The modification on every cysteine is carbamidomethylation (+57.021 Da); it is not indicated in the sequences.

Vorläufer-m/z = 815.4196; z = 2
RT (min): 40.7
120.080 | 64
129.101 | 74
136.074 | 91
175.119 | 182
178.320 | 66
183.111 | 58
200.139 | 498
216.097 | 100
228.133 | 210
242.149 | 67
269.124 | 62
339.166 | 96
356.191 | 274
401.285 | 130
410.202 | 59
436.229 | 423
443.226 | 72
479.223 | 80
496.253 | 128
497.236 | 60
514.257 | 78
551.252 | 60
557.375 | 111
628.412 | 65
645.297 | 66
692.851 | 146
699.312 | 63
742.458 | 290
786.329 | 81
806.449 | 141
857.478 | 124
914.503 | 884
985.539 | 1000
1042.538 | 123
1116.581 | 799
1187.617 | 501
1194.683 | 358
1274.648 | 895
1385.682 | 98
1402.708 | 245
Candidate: NLQSAMAGDNAGVLLR (confidence 99%)
Monoisotopic mass: 1628.8304 Da; Mass error: -3.6 ppm; Explained intensity: 81%; Cleavages seen: 12 of 15; Observed mass: 1628.825 Da; Order taken from the database: N1-L2, G12-V13
Peak identities:
120.080 | 64 [?]
129.101 | 74 [?]
136.074 | 91 [?]
175.119 | 182 [y(1)+]
178.320 | 66 [?]
183.111 | 58 [?]
200.139 | 498 [a(2)+]
216.097 | 100 [internal QS]
228.133 | 210 [b(2)+]
242.149 | 67 [internal LQ]
269.124 | 62 [?]
339.166 | 96 [b(3)-NH3+]
356.191 | 274 [b(3)+]
401.285 | 130 [y(3)+]
410.202 | 59 [?]
436.229 | 423 [?]
443.226 | 72 [b(4)+]
479.223 | 80 [?]
496.253 | 128 [b(5)-H2O+]
497.236 | 60 [b(5)-NH3+]
514.257 | 78 [b(5)+]
551.252 | 60 [?]
557.375 | 111 [y(5)+]
628.412 | 65 [y(6)+]
645.297 | 66 [b(6)+]
692.851 | 146 [y(14)-H2O++]
699.312 | 63 [b(7)-NH3+]
742.458 | 290 [y(7)+]
786.329 | 81 [?]
806.449 | 141 [?]
857.478 | 124 [y(8)+]
914.503 | 884 [y(9)+]
985.539 | 1000 [y(10)+]
1042.538 | 123 [?]
1116.581 | 799 [y(11)+]
1187.617 | 501 [y(12)+]
1194.683 | 358 [?]
1274.648 | 895 [y(13)+]
1385.682 | 98 [y(14)-NH3+]
1402.708 | 245 [y(14)+]

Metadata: Proteins were digested with trypsin. Instrument = LTQ Orbitrap Elite; fragmentation = HCD.